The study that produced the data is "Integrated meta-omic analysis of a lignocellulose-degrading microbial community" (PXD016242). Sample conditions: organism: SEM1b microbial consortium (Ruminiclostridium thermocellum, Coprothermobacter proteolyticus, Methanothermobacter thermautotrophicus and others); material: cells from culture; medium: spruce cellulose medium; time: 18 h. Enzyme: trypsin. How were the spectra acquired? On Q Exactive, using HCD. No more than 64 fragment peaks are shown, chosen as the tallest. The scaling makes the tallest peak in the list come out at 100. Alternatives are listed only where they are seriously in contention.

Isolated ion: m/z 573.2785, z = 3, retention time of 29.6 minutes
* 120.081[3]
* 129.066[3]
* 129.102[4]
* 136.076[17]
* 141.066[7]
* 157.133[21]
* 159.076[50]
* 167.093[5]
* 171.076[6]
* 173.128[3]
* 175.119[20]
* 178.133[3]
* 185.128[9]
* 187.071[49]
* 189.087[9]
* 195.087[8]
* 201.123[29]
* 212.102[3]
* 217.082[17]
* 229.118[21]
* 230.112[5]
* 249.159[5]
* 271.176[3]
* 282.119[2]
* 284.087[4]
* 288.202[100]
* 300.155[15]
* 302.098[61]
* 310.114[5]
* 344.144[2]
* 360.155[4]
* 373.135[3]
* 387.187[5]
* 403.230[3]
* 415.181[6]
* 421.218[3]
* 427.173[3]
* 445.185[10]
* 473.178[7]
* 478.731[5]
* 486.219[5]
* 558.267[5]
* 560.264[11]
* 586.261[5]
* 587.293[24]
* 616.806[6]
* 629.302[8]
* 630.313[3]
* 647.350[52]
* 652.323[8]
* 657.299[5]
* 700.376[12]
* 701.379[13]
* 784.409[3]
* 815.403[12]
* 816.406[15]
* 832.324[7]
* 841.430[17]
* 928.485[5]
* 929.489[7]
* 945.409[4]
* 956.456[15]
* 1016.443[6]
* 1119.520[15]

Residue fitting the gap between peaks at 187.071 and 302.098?
A gap of 115.027 fits aspartate (D), residue mass 115.027.

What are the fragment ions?
y1 +R at 175.119, y2 +I at 288.202, y3 +D at 403.230, y5 +PF at 647.350, y6 +H at 784.409, y7 +G at 841.430, y7++ at 421.218, y8 +D at 956.456, y8++ at 478.731, y9 +Y at 1119.520, y9++ at 560.264, y10++ +I at 616.806, y11++ +A at 652.323, b2 +DA at 187.071, b3 +D at 302.098, b4 +I at 415.181, b5 +A at 486.219, y2-NH3 at 271.176, b3-H2O at 284.087, a2 at 159.076, a4 at 387.187, internal-IA-CO at 157.133, internal-GH-CO at 167.093, internal-IA at 185.128, internal-GH at 195.087, internal-DI-CO at 201.123, internal-DI at 229.118, internal-ADI at 300.155, internal-DGH at 310.114, internal-PFD at 360.155, internal-YDGH at 473.178, immonium F at 120.081, immonium Y at 136.076

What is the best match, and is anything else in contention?
DADIAIYDGHPFDIR, firm, 99%
Likely interfering peptide: TDIDLPWER (2+), giving b2 at 217.082, y4 at 587.293, y5 at 700.376, y6 at 815.403, y7 at 928.485